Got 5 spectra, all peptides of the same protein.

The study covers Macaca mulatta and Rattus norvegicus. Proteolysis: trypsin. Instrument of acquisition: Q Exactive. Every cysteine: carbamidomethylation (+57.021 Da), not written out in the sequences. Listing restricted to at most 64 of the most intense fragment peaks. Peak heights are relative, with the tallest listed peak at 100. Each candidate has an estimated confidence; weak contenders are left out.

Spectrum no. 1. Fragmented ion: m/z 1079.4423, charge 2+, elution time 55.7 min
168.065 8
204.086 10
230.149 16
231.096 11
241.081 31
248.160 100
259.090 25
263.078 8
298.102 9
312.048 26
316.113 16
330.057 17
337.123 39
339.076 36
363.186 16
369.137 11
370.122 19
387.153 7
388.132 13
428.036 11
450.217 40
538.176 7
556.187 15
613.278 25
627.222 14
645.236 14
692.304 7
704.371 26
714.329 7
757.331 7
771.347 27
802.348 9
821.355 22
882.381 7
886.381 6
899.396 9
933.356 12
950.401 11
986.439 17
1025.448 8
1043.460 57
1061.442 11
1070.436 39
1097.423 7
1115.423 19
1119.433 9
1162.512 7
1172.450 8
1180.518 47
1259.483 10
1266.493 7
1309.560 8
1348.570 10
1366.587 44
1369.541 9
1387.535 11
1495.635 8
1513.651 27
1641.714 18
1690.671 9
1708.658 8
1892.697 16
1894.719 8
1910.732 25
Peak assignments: 248.160: y2, 1043.460: y10, 1180.518: y11, 1366.587: y13, 450.217: y4, 1070.436: precursor-H2O 2+, 241.081: b2-H2O, 1513.651: y14, 771.347: y7, 613.278: y5, 259.090: b2, 1910.732: b18, 821.355: y16 2+, 1115.423: b10, 370.122: b3-H2O, 1641.714: y16, 986.439: y9, 1892.697: b18-H2O, 316.113: int(EEG), 230.149: y2-H2O, 363.186: y3, 556.187: b5-H2O, 627.222: b6-H2O, 645.236: b6, 388.132: b3, 231.096: a2, 1387.535: b13, 950.401: y18 2+, 1348.570: y13-H2O, 1259.483: b12, 1690.671: b16-H2O, 298.102: int(EEG-H2O), 1369.541: b13-H2O, 899.396: y8, 1309.560: y12, 1708.658: b16, 1495.635: y14-H2O, 1025.448: y10-H2O, 1172.450: b11, 1097.423: b10-H2O, 387.153: int(EEGA), 714.329: y6, 1162.512: y11-H2O, 757.331: y14 2+, 882.381: y8-NH3
Sequence: EEEEGAFGEHGSQGTYSDTK [near certain, 99%]

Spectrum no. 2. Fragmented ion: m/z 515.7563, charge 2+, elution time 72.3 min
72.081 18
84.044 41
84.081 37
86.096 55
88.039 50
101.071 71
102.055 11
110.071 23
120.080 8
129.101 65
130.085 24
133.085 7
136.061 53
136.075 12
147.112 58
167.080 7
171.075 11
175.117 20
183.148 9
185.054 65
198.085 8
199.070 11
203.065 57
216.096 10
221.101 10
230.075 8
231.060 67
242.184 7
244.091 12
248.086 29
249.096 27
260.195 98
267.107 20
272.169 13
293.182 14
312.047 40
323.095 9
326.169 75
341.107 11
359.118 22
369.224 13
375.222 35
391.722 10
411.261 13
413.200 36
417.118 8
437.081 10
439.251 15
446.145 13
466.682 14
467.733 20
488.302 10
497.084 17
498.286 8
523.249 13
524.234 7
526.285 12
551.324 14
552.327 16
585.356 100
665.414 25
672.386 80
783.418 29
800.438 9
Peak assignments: 585.356: y5, 260.195: y2, 672.386: y6, 326.169: int(PLD), 101.071: imm Q, 231.060: b2, 129.101: y1-H2O, 147.112: y1, 203.065: a2, 86.096: imm L/I, 88.039: a1, 84.044: imm Q-NH3, 84.081: imm K-NH3, 413.200: int(SPLD), 375.222: y3, 783.418: y7-NH3, 130.085: y1-NH3, 359.118: b3, 439.251: int(PLDI), 293.182: y5 2+, 446.145: b4, 244.091: int(DQ), 341.107: b3-H2O, 488.302: y4, 216.096: int(QS), 391.722: y7-H2O 2+, 800.438: y7, 198.085: int(QS-H2O), 242.184: y2-H2O
Sequence: DDQSPLDIK [near certain, 99%]

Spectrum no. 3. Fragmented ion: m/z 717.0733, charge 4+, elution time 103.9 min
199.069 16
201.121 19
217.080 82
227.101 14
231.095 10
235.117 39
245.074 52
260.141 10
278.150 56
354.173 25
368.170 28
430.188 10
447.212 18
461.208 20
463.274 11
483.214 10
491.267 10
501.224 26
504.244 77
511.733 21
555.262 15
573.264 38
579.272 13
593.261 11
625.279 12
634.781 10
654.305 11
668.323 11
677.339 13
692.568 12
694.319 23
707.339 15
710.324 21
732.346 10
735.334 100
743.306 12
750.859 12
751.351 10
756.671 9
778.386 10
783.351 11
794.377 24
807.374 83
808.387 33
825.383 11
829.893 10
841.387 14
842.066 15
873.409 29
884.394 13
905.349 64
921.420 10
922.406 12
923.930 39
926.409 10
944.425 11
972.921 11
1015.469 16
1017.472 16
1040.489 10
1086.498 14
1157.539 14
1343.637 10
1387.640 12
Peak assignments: 735.334: b7, 807.374: y7-H3PO4, 217.080: a2, 504.244: y4, 905.349: y7, 278.150: y2, 245.074: b2, 923.930: y18-H3PO4 2+, 235.117: int(PH), 573.264: y5-H3PO4, 873.409: y17-H3PO4 2+, 368.170: b7 2+, 501.224: b5, 794.377: y15-H3PO4 2+, 694.319: y13-H3PO4 2+, 710.324: y6-H3PO4, 511.733: b9 2+, 461.208: b8 2+, 201.121: int(SL), 1015.469: y9-H3PO4, 707.339: a7, 1157.539: y11-H3PO4, 841.387: b16 2+, 227.101: int(PE), 1086.498: y10-H3PO4, 579.272: y11-H3PO4 2+, 743.306: y13 2+, 922.406: y17 2+, 750.859: y14-H3PO4 2+, 1387.640: y13-H3PO4, 692.568: precursor-H3PO4 4+, 625.279: b12-H2O 2+, 944.425: y8-H3PO4, 972.921: y18 2+, 654.305: b19 3+, 430.188: b4, 260.141: y2-H2O, 829.893: y16-H3PO4 2+, 921.420: b8, 483.214: b5-H2O, 231.095: int(TE), 732.346: b21 3+
Sequence: DEGKAPHWTSASLTEAAAHPHS(+79.97)PEMK [near certain, 99%]

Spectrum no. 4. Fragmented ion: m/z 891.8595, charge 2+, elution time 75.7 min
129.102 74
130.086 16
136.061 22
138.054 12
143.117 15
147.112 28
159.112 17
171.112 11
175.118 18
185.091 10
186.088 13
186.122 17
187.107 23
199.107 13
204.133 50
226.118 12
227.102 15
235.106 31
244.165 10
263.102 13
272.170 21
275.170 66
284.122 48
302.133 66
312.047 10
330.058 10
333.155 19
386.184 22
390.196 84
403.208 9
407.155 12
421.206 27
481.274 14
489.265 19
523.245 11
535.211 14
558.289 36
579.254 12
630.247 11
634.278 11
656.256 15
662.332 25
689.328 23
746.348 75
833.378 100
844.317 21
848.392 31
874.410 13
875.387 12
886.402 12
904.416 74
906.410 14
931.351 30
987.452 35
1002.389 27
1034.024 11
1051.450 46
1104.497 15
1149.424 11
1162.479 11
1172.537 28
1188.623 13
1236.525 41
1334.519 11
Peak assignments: 833.378: y9-H3PO4, 390.196: y4, 746.348: y8-H3PO4, 129.102: y1-H2O, 904.416: y10-H3PO4, 302.133: b3, 275.170: y3, 204.133: y2, 284.122: b3-H2O, 1051.450: y11-H3PO4, 1236.525: y13-H3PO4, 558.289: y6-H3PO4, 235.106: int(DF-CO), 931.351: y9, 147.112: y1, 1002.389: y10, 187.107: b2, 689.328: y7-H3PO4, 844.317: y8, 489.265: y5, 333.155: int(FGQ), 186.122: y2-H2O, 159.112: a2, 130.086: y1-NH3, 656.256: y6, 263.102: int(DF), 186.088: int(GQ), 407.155: int(SDFG), 875.387: b9-CH4SO, 1149.424: y11, 1334.519: y13, 634.278: b6, 630.247: y12-H2O 2+
Sequence: VSDFGQM(+15.99)ASGMS(+79.97)VDAGK [near certain, 99%]

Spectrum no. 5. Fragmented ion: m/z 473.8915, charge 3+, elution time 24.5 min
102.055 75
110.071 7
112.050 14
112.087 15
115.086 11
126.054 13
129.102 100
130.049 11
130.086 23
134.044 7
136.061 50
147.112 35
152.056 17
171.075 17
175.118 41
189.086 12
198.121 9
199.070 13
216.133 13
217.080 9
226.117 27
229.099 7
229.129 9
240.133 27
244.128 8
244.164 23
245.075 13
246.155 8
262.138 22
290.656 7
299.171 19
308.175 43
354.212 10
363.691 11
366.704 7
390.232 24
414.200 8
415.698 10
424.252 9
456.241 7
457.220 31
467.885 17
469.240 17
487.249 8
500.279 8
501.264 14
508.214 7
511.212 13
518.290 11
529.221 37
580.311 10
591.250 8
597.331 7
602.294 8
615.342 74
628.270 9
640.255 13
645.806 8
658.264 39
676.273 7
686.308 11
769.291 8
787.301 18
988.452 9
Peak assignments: 129.102: y1-H2O, 102.055: a1, 615.342: y5, 308.175: y5 2+, 658.264: b6-H2O, 529.221: b5-H2O, 147.112: y1, 226.117: int(PQ), 390.232: y3, 130.086: y1-NH3, 262.138: y2, 299.171: y5-H2O 2+, 787.301: b7-H2O, 467.885: precursor-H2O 3+, 469.240: int(PQKD), 501.264: y4-NH3, 216.133: int(SK), 245.075: int(DE), 199.070: b2-H2O, 189.086: a2, 518.290: y4, 363.691: y6-H2O 2+, 354.212: int(PQK), 198.121: int(PQ-CO), 988.452: y8, 217.080: b2, 628.270: b11-H2O 2+, 602.294: y10 2+, 500.279: y4-H2O, 645.806: y11 2+, 414.200: b4-H2O, 244.128: y2-H2O, 676.273: b6, 597.331: y5-H2O
Sequence: ESSKDEEPQKDK [near certain, 99%]

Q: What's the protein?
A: Microtubule-associated protein 2 (Map2, P15146, Rattus norvegicus).